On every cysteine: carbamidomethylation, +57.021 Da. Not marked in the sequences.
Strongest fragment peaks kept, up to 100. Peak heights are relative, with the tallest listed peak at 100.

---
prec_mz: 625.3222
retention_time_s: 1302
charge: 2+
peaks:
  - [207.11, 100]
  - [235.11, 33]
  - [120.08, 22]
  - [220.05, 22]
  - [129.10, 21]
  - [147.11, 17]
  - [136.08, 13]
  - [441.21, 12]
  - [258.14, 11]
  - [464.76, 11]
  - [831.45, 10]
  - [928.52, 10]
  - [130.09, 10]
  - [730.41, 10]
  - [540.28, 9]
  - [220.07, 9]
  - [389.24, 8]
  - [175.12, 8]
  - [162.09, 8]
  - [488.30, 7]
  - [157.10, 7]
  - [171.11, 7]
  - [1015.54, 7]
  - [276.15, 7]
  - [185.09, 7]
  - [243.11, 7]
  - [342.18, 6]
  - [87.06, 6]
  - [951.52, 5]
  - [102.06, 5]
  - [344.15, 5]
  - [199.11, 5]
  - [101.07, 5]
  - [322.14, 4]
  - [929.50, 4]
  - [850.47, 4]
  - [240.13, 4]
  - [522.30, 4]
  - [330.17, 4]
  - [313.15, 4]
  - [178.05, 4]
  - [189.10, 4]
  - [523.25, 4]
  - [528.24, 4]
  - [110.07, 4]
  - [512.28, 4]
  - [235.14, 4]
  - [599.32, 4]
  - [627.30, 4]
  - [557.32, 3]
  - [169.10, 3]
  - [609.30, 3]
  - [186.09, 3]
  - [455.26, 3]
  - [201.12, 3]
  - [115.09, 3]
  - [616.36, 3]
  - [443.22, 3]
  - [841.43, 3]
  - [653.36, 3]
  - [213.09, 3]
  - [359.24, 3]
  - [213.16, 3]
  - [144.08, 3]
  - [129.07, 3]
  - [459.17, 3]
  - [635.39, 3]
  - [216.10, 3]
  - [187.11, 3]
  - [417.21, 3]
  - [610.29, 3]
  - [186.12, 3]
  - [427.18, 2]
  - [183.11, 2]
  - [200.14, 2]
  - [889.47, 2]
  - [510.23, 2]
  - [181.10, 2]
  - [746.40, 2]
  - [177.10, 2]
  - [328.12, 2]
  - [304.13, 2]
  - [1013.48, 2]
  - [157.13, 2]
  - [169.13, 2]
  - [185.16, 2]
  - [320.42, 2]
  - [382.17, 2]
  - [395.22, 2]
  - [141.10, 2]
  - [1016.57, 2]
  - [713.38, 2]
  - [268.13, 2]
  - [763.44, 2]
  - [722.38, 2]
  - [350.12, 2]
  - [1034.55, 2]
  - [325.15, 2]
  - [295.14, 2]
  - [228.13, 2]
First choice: SFSPTNQVIEK
Confidence in the match: near certain
Chemical formula: C55H88N14O19
Monoisotopic mass: 1248.6350 Da
Intensity explained: 65%
Backbone bonds with an ion: 9 of 10
Protein match: Cullin-1, putative (PF3D7_0811000, Q8IAU5)
Residues: 795-805
Precursor neutral mass: 1248.630 Da
Order taken from the database: S1-F2
Annotation:
147.11	y1 +K
276.15	y2 +E
389.24	y3 +I
488.30	y4 +V
616.36	y5 +Q
730.41	y6 +N
831.45	y7 +T
928.52	y8 +P
464.76	y8²⁺
1015.54	y9 +S
235.11	b2 +SF
322.14	b3 +S
129.10	y1-H2O
130.09	y1-NH3
258.14	y2-H2O
713.38	y6-NH3
304.13	b3-H2O
207.11	a2
157.10	SP-CO internal
171.11	PT-CO internal
181.10	PT-H2O internal
185.09	SP internal
185.16	VI-CO internal
199.11	PT internal
200.14	QV-CO internal
213.16	VI internal
216.10	TN internal
228.13	QV internal
243.11	NQ internal
295.14	PTN-H2O internal
313.15	PTN internal
342.18	NQV internal
344.15	TNQ internal
441.21	PTNQ internal
443.22	TNQV internal
455.26	NQVI internal
540.28	PTNQV internal
653.36	PTNQVI internal
87.06	imm(N)
101.07	imm(Q)
102.06	imm(E)
120.08	imm(F)

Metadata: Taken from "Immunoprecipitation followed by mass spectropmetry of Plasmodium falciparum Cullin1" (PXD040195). Sample from Plasmodium falciparum 3D7. Recorded for this sample: material: parasite lysate (asexual erythrocytic stages); genotype: PfCullin-1 GFP knock-in; treatment: GFP-Trap immunoprecipitation; time: asynchronous culture; medium: RPMI 1640-albumax with human erythrocytes; extract: GFP-Trap eluate, in-gel tryptic digest. Protease: trypsin. Which instrument and fragmentation? Q Exactive HF and HCD.